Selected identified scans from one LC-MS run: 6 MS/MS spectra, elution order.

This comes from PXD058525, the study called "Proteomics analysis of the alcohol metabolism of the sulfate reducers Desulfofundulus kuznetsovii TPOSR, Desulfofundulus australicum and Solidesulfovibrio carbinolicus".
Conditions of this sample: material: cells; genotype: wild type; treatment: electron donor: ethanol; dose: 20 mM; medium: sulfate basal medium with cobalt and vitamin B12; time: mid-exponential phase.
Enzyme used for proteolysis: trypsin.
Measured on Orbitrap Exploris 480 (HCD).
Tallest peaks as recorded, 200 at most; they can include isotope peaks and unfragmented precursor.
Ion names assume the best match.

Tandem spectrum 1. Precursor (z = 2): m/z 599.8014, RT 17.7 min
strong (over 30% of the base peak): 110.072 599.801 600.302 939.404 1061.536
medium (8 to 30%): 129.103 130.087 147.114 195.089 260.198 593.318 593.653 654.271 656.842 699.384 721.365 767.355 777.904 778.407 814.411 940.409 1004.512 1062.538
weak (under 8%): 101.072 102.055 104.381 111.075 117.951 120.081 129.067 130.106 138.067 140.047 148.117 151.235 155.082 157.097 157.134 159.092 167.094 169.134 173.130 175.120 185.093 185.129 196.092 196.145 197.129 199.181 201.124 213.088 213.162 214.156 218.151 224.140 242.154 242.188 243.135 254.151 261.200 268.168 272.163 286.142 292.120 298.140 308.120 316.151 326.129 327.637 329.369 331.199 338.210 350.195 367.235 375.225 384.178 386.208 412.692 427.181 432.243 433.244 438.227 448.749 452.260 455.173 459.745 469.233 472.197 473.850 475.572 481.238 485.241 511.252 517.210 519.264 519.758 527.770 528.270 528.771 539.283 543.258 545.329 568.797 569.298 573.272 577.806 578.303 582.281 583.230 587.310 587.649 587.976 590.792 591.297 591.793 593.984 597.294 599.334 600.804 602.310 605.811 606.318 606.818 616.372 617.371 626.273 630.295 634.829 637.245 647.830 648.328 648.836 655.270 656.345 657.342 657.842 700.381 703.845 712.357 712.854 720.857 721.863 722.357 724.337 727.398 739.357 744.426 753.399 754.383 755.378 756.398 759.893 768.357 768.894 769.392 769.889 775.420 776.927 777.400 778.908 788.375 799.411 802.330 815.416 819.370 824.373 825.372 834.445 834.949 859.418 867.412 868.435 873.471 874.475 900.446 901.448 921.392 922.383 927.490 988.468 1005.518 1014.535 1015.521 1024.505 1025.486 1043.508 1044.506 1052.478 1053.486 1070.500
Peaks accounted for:
ion	m/z
precursor^2	599.801
Imm-H	110.072
precursor^2 13C	600.302
b_9	939.404
y_10	1061.536
y_2	260.198
y_1-H2O	129.103
y_1	147.114
b_2	195.089
b_6	654.271
b_9 13C	940.409
y_9	1004.512
y_10 13C	1062.538
b_7	767.355
y_1-NH3	130.087
precursor-H2O^2	590.792
y_4	432.243
b_5	583.230
b_4	455.173
y_8	873.471
precursor-H2O^2 13C	591.297
b_3-H2O	308.120
y_5	545.329
b_10	1052.478
b_3	326.129
y_9 13C	1005.518
y_6	616.372
a_7	739.357
internal-LGD	286.142
b_6 13C	655.270
y_2-H2O	242.188
b_9-H2O	921.392
y_7	744.426
b_10 13C	1053.486
b_8	824.373
b_7 13C	768.357
a_2	167.094
y_7-NH3	727.398
b_9-NH3	922.383
y_2 13C	261.200
b_6^2	327.637
y_3	375.225
a_6	626.273
Imm-Q	101.072
y_8 13C	874.475
b_5^2	292.120
y_6 13C	617.371
y_1 13C	148.117
precursor^2 13C2	600.804
y_1-H2O 13C	130.106
b_6-NH3	637.245
b_8 13C	825.372
Imm-H 13C	111.075
b_7^2	384.178
b_8^2	412.692
precursor-H2O^2 13C2	591.793
b_2 13C	196.092
y_4 13C	433.244
Imm-E	102.055
Suggested sequence: HGMEQALGDLK
Estimated confidence: 0.99
Likely also present: ALSIDPGNAAAAK (2+, m/z 599.83): b_2 185.129, y_2 218.151, b_3 272.163, y_8 699.384, y_9 814.411, y_10 927.490

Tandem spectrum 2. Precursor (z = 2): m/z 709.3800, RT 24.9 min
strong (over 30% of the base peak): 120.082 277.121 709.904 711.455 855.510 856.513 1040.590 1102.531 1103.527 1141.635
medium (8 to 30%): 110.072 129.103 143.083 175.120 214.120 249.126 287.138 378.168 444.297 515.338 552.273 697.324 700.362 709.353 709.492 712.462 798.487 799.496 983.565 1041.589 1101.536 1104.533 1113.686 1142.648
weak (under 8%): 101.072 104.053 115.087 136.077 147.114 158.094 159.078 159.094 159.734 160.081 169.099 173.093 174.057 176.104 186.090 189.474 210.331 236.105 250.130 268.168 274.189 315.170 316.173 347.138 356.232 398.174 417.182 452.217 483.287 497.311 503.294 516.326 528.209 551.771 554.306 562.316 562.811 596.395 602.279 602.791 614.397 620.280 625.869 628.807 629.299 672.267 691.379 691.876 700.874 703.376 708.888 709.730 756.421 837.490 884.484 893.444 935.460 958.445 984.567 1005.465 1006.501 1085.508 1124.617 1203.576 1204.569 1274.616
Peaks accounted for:
ion	m/z
y_9	855.510
y_7	711.455
y_11	1040.590
b_2	277.121
y_12	1141.635
Imm-F	120.082
y_9 13C	856.513
a_2	249.126
y_8	798.487
y_7 13C	712.462
y_10	983.565
y_1	175.120
y_5	515.338
y_11 13C	1041.589
y_4	444.297
internal-TGQ	287.138
y_8 13C	799.496
b_3	378.168
y_10 13C	984.567
y_12-NH3^2	562.811
internal-TG	159.078
internal-GQ	186.090
Imm-Q	101.072
y_12-H2O^2	562.316
y_10-H2O^2	483.287
y_6	614.397
y_1-NH3	158.094
precursor-NH3^2	700.874
b_4-H2O	417.182
y_7^2	356.232
y_9-H2O	837.490
y_12-NH3	1124.617
y_2	274.189
a_2 13C	250.130
internal-PVA	268.168
Suggested sequence: FETGQGSPVAGLVR
Estimated confidence: 0.99

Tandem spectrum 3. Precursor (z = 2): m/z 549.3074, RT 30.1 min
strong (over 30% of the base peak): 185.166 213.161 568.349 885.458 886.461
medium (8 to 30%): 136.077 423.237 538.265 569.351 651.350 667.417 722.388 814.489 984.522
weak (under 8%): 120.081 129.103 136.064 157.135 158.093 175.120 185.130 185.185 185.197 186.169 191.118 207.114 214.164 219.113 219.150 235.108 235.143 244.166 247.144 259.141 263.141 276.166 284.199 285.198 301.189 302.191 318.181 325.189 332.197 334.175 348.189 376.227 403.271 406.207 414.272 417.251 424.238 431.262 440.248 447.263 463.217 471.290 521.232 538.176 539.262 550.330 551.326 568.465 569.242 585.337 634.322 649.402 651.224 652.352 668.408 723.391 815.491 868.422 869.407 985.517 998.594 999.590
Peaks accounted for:
ion	m/z
y_7	885.458
a_2	185.166
b_2	213.161
y_7 13C	886.461
y_6	722.388
y_5	651.350
Imm-Y	136.077
y_3	423.237
y_4	538.265
y_8	984.522
y_6 13C	723.391
a_2 13C	186.169
internal-YA-CO	207.114
internal-YA	235.108
y_8 13C	985.517
y_5 13C	652.352
Imm-F	120.081
b_3	376.227
y_1	175.120
b_2 13C	214.164
internal-AL	185.130
internal-AL-CO	157.135
y_7-NH3	868.422
y_2-NH3	259.141
y_3 13C	424.238
internal-VY	263.141
y_5-NH3	634.322
b_4	447.263
y_2	276.166
y_1-NH3	158.093
y_3-NH3	406.207
Suggested sequence: IVYALDFTR
Estimated confidence: 0.99
Likely also present: VLAFVPGIGPK (2+, m/z 549.34): y_2 244.166, b_3 284.199, y_3 301.189, y_4 414.272, y_6 568.349, y_7 667.417, y_8 814.489

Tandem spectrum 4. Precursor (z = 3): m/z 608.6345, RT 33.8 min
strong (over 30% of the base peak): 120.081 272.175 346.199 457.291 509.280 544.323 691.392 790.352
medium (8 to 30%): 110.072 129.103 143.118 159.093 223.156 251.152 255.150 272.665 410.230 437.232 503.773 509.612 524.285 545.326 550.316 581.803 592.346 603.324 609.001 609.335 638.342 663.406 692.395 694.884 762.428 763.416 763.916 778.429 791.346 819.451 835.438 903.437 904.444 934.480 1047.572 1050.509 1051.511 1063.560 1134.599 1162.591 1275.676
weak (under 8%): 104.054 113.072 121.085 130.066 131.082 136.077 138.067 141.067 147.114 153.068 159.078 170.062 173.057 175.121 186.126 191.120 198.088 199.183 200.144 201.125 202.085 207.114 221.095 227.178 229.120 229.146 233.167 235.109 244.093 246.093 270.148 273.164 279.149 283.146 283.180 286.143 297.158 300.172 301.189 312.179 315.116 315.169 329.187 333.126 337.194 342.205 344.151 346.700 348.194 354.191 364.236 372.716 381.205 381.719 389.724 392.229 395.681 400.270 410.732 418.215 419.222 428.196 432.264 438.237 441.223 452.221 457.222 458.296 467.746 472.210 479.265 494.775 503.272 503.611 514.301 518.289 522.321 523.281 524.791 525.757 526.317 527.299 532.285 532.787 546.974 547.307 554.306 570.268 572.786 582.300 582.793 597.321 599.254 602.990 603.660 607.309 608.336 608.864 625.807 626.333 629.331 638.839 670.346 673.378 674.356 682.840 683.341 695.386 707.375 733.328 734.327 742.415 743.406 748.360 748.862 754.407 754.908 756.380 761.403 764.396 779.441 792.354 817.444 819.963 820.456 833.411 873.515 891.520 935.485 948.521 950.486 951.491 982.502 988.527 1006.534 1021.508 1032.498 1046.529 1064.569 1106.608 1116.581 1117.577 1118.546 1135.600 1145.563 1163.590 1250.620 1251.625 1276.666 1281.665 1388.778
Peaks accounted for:
ion	m/z
Imm-F	120.081
y_6	790.352
y_8	1050.509
y_7	903.437
Imm-H	110.072
y_8 13C	1051.511
y_7 13C	904.444
y_1	175.121
Imm-M	104.054
a_2	131.082
y_5	733.328
b_3-H2O	198.088
b_2	159.078
y_12^2	748.360
a_4	301.189
internal-MNS	333.126
y_4	570.268
y_3	441.223
y_10	1250.620
b_2-H2O	141.067
y_11^2	682.840
y_2	312.179
Imm-Y	136.077
y_10 13C	1251.625
y_12^2 13C	748.862
y_10^2	625.807
b_4	329.187
Imm-F 13C	121.085
b_8-H2O	756.380
y_11^2 13C	683.341
y_8^2	525.757
y_6^2	395.681
y_7^2	452.221
y_14^2	833.411
internal-NSI	315.169
internal-MNS-H2O	315.116
y_5 13C	734.327
internal-NSI-H2O	297.158
y_8-H2O	1032.498
y_9-H2O	1145.563
internal-SIF	348.194
Suggested sequence: GTGIMNSIFLGYEEHR
Estimated confidence: 0.99
Likely also present: WLHLIDLDGAFSGKPR (3+, m/z 609.00): y_2 272.175, b_2 300.172, y_3 400.270, b_3 437.232, y_4 457.291, y_5 544.323, b_4 550.316, b_5 663.406, y_6 691.392, y_7 762.428, b_6 778.429, y_8 819.451, b_7 891.520, y_9 934.480, b_9 1063.560, b_10 1134.599, y_11 1162.591, y_12 1275.676, b_11 1281.665

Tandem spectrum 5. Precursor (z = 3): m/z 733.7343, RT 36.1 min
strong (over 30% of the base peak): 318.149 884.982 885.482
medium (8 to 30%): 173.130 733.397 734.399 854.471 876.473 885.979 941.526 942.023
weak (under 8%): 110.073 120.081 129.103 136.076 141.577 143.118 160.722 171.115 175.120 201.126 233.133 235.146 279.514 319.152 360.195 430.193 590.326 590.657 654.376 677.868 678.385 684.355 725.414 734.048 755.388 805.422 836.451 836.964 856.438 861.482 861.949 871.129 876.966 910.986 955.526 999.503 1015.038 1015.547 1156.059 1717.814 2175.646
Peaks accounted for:
ion	m/z
y_17^2	884.982
y_17^2 13C	885.482
b_3	318.149
y_17^2 13C2	885.979
y_18^2	941.526
y_18^2 13C	942.023
y_17-NH3^2	876.473
y_16^2	836.451
b_3 13C	319.152
y_19^2	1015.038
y_14-H2O^2	725.414
Imm-F	120.081
a_2	143.118
b_2	171.115
y_1	175.120
y_13^2	677.868
y_19^2 13C	1015.547
internal-VM(ox)I	360.195
Suggested sequence: AVM(ox)IPGFLGSNIEGALNPARR
Estimated confidence: 0.90

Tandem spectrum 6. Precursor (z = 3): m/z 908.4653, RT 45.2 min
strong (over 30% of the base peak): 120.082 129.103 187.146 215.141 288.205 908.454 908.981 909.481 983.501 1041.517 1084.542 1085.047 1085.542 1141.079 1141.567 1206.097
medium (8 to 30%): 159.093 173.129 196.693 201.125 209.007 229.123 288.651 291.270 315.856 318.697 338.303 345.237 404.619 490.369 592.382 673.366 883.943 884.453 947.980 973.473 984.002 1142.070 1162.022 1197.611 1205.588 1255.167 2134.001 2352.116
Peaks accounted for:
ion	m/z
y_19^2 13C	1085.047
y_21^2 13C	1206.097
y_19^2 13C2	1085.542
y_2	288.205
b_2	215.141
y_19^2	1084.542
y_17^2	983.501
b_11	1141.567
y_20^2	1141.079
a_2	187.146
Imm-F	120.082
y_17^2 13C	984.002
y_15^2	883.943
internal-LS-CO	173.129
y_15^2 13C	884.453
y_16^2	947.980
y_21^2	1205.588
internal-LS	201.125
Suggested sequence: TLVELSDAQSPFFGEMALLDRDIR
Estimated confidence: 0.90